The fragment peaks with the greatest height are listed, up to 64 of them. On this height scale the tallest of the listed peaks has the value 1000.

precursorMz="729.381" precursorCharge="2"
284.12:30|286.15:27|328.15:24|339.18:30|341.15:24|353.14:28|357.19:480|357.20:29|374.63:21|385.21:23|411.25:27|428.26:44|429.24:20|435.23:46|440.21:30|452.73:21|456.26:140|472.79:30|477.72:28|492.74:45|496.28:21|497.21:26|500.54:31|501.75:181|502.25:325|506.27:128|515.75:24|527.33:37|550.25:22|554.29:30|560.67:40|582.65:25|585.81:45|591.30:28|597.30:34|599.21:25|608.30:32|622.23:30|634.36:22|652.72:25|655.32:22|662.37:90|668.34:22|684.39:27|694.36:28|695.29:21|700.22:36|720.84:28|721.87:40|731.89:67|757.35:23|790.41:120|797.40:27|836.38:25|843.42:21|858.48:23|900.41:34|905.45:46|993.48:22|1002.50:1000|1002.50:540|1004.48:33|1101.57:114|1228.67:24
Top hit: GLWVPDQGVAPYR
Reliability: secure
Mods: none
Elemental formula: C68H100N18O18
Calculated monoisotopic mass: 1456.7463 Da
Cleavages seen: 7 of 12
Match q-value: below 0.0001
Precursor neutral mass: 1456.747 Da
Matched peaks: 339.18 b3-H2O; 357.19 b3; 428.26 a4; 435.23 y3; 440.21 internal VPDQ; 456.26 b4; 492.74 y9-H2O++; 501.75 y9++; 506.27 y4; 662.37 y6; 668.34 b6; 790.41 y7; 836.38 b8-NH3; 905.45 y8; 1002.50 y9; 1101.57 y10

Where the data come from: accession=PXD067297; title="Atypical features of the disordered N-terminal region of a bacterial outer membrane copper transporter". Derived from Caulobacter vibrioides NA1000. Sample details: strain: NA1000; medium: PYE. Digestion was done with trypsin. Which instrument? timsTOF Pro.